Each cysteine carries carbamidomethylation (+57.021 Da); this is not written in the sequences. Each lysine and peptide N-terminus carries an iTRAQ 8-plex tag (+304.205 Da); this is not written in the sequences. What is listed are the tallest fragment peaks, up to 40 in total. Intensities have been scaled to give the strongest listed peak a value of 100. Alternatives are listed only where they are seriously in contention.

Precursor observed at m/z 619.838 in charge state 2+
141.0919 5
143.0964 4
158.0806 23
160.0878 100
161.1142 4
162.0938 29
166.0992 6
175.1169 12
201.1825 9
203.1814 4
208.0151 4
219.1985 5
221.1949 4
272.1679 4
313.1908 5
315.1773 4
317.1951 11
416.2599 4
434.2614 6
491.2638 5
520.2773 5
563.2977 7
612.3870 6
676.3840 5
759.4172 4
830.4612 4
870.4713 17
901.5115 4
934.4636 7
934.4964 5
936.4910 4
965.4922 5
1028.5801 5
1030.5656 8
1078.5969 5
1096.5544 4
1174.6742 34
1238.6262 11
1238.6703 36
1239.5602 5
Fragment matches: y1 +R = 175.12; y4 +AAV = 416.26; b1 +E = 434.26; b2 +E = 563.30; b3 +L = 676.38; b6 +M(ox)AA = 965.49; y6-CH4SO = 612.39; b4-CH4SO = 759.42; b5-CH4SO = 830.46; prec = 1238.67
Possible identities:
1. EELM(ox)AAVR (0.90)
Elemental formula: C45[13C]7H91N14[15N]O17S; Share of listed intensity explained: 21%; Cleavages seen: 6 of 7; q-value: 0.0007; Source protein: 26S proteasome non-ATPase regulatory subunit 6 (Psmd6, Q99JI4); Residues: 39-46; Organism: Mus musculus; Measured neutral mass: 1237.661 Da; Residues whose order the peaks leave open: none

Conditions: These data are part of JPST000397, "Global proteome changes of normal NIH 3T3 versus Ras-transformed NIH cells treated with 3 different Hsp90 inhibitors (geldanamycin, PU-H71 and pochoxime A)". Species sampled: Mus musculus. Proteins were digested with trypsin. Instrument | TripleTOF 5600.